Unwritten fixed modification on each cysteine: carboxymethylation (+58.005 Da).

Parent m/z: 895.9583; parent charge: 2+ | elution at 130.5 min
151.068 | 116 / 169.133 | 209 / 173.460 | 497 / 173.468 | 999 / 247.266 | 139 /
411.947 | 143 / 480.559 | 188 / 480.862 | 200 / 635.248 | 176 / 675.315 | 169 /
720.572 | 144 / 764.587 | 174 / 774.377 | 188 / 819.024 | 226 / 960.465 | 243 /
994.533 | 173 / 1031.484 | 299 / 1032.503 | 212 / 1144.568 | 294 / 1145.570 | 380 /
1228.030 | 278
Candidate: YLQELLAWVEENQR
Est. probability: 0.90
Molecular formula: C81H123N21O25; Explained intensity: 29%; Cleavages seen: 5 of 13; Residues the ladder does not order: Y1-L5, E10-R14
Fragment matches: 675.315 y(5)+, 774.377 y(6)+ +V, 960.465 y(7)+ +W, 1031.484 y(8)+ +A, 1144.568 y(9)+ +L, 1145.570 y(9)+ isotope

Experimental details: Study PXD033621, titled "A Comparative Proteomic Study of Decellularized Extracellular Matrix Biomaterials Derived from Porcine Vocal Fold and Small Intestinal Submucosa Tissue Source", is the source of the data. The sample was sourced from Sus scrofa. Conditions of this sample: material: vocal fold; treatment: native (not decellularized). Proteolysis was carried out with trypsin. Instrument for these spectra: Orbitrap Fusion.